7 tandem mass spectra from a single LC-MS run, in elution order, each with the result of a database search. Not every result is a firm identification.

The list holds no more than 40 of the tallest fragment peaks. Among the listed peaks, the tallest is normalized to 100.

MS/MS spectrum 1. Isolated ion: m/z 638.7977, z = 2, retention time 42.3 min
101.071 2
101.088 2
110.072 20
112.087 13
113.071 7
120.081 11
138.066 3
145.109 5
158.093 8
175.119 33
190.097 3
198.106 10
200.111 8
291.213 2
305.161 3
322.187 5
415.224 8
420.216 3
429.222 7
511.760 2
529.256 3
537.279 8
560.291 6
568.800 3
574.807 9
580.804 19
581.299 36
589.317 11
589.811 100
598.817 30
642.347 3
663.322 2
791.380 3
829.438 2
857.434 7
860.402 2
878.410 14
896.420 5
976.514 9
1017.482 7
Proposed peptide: [iTRAQ4plex]-RSQGS[Phospho]SQFR (confidence 0.95)
Chemical formula: C46[13C]3H82N18[15N]O19P
Precursor mass error: -2.7 ppm
Order not shown by the fragments: R1-S5, S6-Q7
Assignments: 589.811 (precursor-98^2); 175.119 (y1); 878.410 (y8-98); 112.087 (immonium R-17); 120.081 (immonium F); 158.093 (y1-17); 537.279 (y4); 857.434 (b7-98); 429.222 (b7-98^2); 322.187 (y2); 145.109 (cleaved tag); 791.380 (y7-98); 642.347 (b5-98); 305.161 (y2-17); 663.322 (y6-98); 101.071 (immonium Q)

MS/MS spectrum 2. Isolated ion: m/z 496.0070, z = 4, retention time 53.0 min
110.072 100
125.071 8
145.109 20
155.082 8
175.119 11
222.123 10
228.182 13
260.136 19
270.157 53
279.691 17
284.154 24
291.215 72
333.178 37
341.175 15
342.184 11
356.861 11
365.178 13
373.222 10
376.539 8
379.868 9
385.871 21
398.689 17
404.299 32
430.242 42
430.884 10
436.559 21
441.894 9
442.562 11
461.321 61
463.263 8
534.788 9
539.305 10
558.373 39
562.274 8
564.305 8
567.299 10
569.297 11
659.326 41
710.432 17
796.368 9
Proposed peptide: [iTRAQ4plex]-DLGHNDK[iTRAQ4plex]S[Phospho]STPGLK[iTRAQ4plex] (confidence 0.50); else [iTRAQ4plex]-DLGHNDK[iTRAQ4plex]SST[Phospho]PGLK[iTRAQ4plex] (confidence 0.30); else [iTRAQ4plex]-DLGHNDK[iTRAQ4plex]SS[Phospho]TPGLK[iTRAQ4plex] (confidence 0.20)
Assignments, taking the likeliest candidate: 110.072 (immonium H); 291.215 (y1); 461.321 (y3); 430.242 (b3); 558.373 (y4); 404.299 (y2); 284.154 (b4^2); 145.109 (cleaved tag); 260.136 (b1); 279.691 (y4^2); 398.689 (b6^2); 341.175 (b5^2); 356.861 (b7^3); 569.297 (b8-98^2); 539.305 (a4); 567.299 (b4); 373.222 (b2); 534.788 (b7^2); 796.368 (b6); 155.082 (int. PG)

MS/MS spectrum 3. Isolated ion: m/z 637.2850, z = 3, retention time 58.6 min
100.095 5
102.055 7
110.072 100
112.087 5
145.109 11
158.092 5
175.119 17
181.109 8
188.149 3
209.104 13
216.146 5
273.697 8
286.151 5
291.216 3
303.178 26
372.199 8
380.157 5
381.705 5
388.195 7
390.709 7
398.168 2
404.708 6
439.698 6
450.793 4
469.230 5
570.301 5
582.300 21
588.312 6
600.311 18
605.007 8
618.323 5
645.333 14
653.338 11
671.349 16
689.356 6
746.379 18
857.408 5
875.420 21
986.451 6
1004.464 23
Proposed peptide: [iTRAQ4plex]-AS[Phospho]SLDAHEETGGVEQR (confidence 0.50); else [iTRAQ4plex]-ASS[Phospho]LDAHEETGGVEQR (confidence 0.50)
Assignments, taking the likeliest candidate: 110.072 (immonium H); 303.178 (y2); 1004.464 (y9); 875.420 (y8); 600.311 (b5-98); 746.379 (y7); 175.119 (y1); 671.349 (b6-98); 645.333 (y6); 209.104 (int. AH); 145.109 (cleaved tag); 181.109 (int. AH-28); 372.199 (b3-98); 102.055 (immonium E); 588.312 (y5); 404.708 (b7-98^2); 986.451 (y9-18); 216.146 (b1); 857.408 (y8-18); 469.230 (b8-98^2); 158.092 (y1-17); 112.087 (immonium R-17); 570.301 (y5-18); 286.151 (y2-17); 188.149 (a1)

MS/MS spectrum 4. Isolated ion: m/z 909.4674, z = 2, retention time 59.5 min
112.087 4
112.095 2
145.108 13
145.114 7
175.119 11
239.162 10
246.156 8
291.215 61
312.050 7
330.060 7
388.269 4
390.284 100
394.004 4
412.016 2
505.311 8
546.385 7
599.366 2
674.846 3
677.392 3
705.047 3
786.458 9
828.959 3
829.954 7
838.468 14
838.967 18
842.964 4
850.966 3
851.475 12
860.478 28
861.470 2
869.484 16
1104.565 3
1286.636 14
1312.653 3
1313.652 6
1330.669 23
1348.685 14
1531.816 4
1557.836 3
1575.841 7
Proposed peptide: [iTRAQ4plex]-TLTRTS[Phospho]QETADVK[iTRAQ4plex] (confidence 0.65); else [iTRAQ4plex]-TLTRT[Phospho]SQETADVK[iTRAQ4plex] (confidence 0.30)
Assignments, taking the likeliest candidate: 390.284 (y2); 291.215 (y1); 860.478 (precursor-98^2); 1330.669 (b11-98); 145.108 (cleaved tag); 786.458 (b6-98); 505.311 (y3); 246.156 (b1); 112.087 (immonium R-17); 677.392 (y5); 1104.565 (y9-98); 599.366 (b4-17)

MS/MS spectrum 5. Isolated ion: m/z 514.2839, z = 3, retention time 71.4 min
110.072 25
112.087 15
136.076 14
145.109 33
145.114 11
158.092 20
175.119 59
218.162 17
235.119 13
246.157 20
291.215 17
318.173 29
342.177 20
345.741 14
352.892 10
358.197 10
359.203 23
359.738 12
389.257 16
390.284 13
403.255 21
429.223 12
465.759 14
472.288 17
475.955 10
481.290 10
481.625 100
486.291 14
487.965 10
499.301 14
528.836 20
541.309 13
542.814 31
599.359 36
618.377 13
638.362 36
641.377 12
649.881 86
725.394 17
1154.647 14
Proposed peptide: [iTRAQ4plex]-TLSK[iTRAQ4plex]SPS[Phospho]LPSR (confidence 0.99)
Chemical formula: C58[13C]6H114N17[15N]2O22P
Precursor mass error: +2.2 ppm
Order not shown by the fragments: L2-K4, P6-S7, P9-S10
Assignments: 481.625 (precursor-98^3); 175.119 (y1); 599.359 (y10-98^2); 638.362 (y6-98); 145.109 (cleaved tag); 542.814 (y9-98^2); 359.203 (y3); 403.255 (b5^2); 246.157 (b1); 158.092 (y1-17); 342.177 (y3-17); 472.288 (y4); 725.394 (y7-98); 218.162 (a1); 112.087 (immonium R-17); 486.291 (b7-98^2); 499.301 (y8-98^2); 541.309 (y5-98); 359.738 (b4^2)

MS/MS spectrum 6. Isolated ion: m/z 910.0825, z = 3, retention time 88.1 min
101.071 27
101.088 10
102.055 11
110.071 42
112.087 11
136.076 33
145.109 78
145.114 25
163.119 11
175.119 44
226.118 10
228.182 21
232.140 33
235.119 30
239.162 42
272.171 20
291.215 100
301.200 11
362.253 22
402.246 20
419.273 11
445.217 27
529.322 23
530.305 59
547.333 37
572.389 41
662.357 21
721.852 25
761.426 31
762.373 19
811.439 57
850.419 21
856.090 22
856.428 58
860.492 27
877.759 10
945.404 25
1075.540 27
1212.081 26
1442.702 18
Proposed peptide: [iTRAQ4plex]-SSGS[Phospho]GSSM[Oxidation]ADERVDYVVVDQQK[iTRAQ4plex] (confidence 0.35); else [iTRAQ4plex]-SS[Phospho]GSGSSM[Oxidation]ADERVDYVVVDQQK[iTRAQ4plex] (confidence 0.25); else [iTRAQ4plex]-SSGSGS[Phospho]SM[Oxidation]ADERVDYVVVDQQK[iTRAQ4plex] (confidence 0.15); else [iTRAQ4plex]-SSGSGSS[Phospho]M[Oxidation]ADERVDYVVVDQQK[iTRAQ4plex] (confidence 0.10)
Assignments, taking the likeliest candidate: 291.215 (y1); 145.109 (cleaved tag); 530.305 (y3-17); 811.439 (y12^2); 547.333 (y3); 232.140 (b1); 136.076 (immonium Y); 761.426 (y5); 101.071 (immonium Q); 860.492 (y6); 445.217 (b4-98); 529.322 (y3-18); 662.357 (y4); 402.246 (y2-17); 112.087 (immonium R-17); 102.055 (immonium E); 419.273 (y2)

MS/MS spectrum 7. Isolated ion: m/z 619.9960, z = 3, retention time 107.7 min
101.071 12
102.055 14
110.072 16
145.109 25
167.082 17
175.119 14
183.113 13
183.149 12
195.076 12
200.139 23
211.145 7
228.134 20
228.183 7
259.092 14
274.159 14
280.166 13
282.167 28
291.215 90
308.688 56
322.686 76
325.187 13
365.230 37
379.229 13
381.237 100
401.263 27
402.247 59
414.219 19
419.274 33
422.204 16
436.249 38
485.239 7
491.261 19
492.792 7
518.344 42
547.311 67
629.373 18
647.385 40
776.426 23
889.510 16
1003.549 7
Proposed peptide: [iTRAQ4plex]-HVPS[Phospho]PLNLEEVQK[iTRAQ4plex] (confidence 0.99)
Chemical formula: C74[13C]6H133N20[15N]2O26P
Precursor mass error: +1.1 ppm
Order not shown by the fragments: P3-L6
Assignments: 381.237 (b2); 291.215 (y1); 322.686 (b5-98^2); 547.311 (b4-98); 402.247 (y2-17); 518.344 (y3); 647.385 (y4); 436.249 (b7-98^2); 419.274 (y2); 282.167 (b1); 401.263 (y2-18); 145.109 (cleaved tag); 200.139 (int. LN-28); 776.426 (y5); 228.134 (int. LN); 629.373 (y4-18); 889.510 (y6); 110.072 (immonium H); 102.055 (immonium E); 259.092 (int. EE); 274.159 (b4-98^2); 379.229 (b6-98^2); 325.187 (int. PLN); 101.071 (immonium Q); 183.149 (int. PL-28); 492.792 (b8-98^2); 1003.549 (y7); 485.239 (b7^2); 211.145 (int. PL)

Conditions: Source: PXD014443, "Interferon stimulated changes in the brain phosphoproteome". Sample source (organism): Mus musculus. Proteins were digested with trypsin. Instrument: Q Exactive.